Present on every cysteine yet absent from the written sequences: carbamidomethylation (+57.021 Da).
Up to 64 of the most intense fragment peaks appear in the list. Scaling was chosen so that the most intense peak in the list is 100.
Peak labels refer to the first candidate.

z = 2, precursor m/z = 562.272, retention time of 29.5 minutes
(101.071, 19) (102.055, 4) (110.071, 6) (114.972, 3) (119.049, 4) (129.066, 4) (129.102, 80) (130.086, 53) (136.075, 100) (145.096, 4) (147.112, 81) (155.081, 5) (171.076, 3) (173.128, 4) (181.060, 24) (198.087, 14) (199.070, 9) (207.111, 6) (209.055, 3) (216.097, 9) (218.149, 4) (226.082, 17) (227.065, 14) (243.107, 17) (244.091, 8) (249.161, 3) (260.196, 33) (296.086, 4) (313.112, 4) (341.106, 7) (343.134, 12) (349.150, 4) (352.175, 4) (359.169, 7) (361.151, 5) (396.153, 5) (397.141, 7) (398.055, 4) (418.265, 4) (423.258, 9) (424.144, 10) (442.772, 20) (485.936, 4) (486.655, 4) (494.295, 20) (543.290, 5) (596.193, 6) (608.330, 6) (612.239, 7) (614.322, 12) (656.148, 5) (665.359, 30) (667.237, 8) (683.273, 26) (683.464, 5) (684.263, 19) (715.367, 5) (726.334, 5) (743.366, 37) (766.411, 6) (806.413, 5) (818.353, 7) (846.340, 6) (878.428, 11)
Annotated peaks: a1+ 101.071 | y1-H2O+ 129.102 | y1-NH3+ 130.086 | imm Y 136.075 | y1+ 147.112 | a2+ 216.097 | b2-H2O+ 226.082 | b2-NH3+ 227.065 | internal-GNA 243.107 | b2+ 244.091 | y2+ 260.196 | b3-NH3+ 341.106 | internal-NAY 349.150 | y3+ 423.258 | y4+ 494.295 | b6-H2O+ 612.239 | y6+ 665.359 | b7-H2O+ 683.273 | b7-NH3+ 684.263 | y7+ 766.411 | b8-H2O+ 846.340
Top candidate: QDNTGNAYLK (prob. 99%)
Modified residues: none
Theoretical neutral mass: 1122.5306 Da
Backbone bonds with an ion: 7 of 9
Observed mass: 1122.529 Da
Stretches of unproven order: Q1-D2, G5-N6

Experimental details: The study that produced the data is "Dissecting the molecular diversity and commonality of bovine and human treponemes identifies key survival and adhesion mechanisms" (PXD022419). The peptides come from proteins digested with trypsin. Mass spectrometer: Q Exactive.